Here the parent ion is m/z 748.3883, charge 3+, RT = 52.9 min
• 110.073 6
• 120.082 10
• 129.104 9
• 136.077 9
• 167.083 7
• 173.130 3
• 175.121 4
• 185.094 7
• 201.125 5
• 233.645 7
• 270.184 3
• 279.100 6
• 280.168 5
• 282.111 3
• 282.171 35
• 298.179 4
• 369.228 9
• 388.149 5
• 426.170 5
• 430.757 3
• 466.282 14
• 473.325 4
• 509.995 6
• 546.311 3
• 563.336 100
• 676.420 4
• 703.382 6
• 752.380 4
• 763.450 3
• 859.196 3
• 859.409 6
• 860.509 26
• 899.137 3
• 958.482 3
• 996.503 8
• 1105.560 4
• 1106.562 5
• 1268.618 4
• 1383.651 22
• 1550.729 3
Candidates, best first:
* (carb)-RPDALRMISNADPSIPPPPR	fairly high
PTMs: carbamylation on the N-terminus
Chemical formula: C96H159N31O29S
Theoretical neutral mass: 2242.1641 Da
Protein match: Epidermal growth factor receptor kinase substrate 8 (EPS8, Q12929)
Protein positions: 195-214
Taxon: Homo sapiens
Order not fixed by the main ion series: R1-D12
Peak labels: 563.34: y5; 282.17: y5^2+; 860.51: y8; 466.28: y4; 369.23: y3; 167.08: internal PS-H2O; 233.65: y4^2+; 185.09: internal PS; 280.17: internal PSI-H2O; 201.13: internal IS; 388.15: internal SNAD; 175.12: y1; 676.42: y6; 298.18: internal PSI; 546.31: y5-NH3; 763.45: y7; 430.76: y8^2+; 173.13: internal IS-CO

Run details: Sample source (organism): Homo sapiens. The protease here was trypsin. How were the ions fragmented? By HCD.